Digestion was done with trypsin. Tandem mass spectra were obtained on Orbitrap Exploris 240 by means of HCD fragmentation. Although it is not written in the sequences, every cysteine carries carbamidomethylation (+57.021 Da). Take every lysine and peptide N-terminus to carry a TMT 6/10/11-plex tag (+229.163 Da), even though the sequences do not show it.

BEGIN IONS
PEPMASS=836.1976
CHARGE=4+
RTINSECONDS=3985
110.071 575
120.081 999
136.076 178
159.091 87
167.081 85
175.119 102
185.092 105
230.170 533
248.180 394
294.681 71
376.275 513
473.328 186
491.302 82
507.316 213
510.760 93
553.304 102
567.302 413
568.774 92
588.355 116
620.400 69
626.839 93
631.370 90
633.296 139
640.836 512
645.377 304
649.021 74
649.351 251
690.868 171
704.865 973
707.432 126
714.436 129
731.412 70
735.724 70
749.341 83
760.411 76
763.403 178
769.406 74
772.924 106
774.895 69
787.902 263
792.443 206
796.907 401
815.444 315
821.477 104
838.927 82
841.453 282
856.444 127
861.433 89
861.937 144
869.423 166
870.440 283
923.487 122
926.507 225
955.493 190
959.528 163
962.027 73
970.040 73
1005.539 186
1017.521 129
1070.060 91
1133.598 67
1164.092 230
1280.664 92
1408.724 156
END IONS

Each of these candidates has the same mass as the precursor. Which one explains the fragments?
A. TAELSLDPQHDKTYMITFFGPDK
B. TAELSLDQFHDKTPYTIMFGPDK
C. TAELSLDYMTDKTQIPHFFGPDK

Answer: B
Matched b and y ions stand at 9 for A, 12 for B and 9 for C.

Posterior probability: 99%
Fragment ions:
H immonium	110.071
F immonium	120.081
Y immonium	136.076
intact tag	230.170
y3(2+)	294.681
y1	376.275
y2	491.302
y3	588.355
y4	645.377
b13(3+)	649.021
b5	731.412
b15(3+)	735.724
b16(3+)	769.406
y5	792.443
y6	923.487
b7	959.528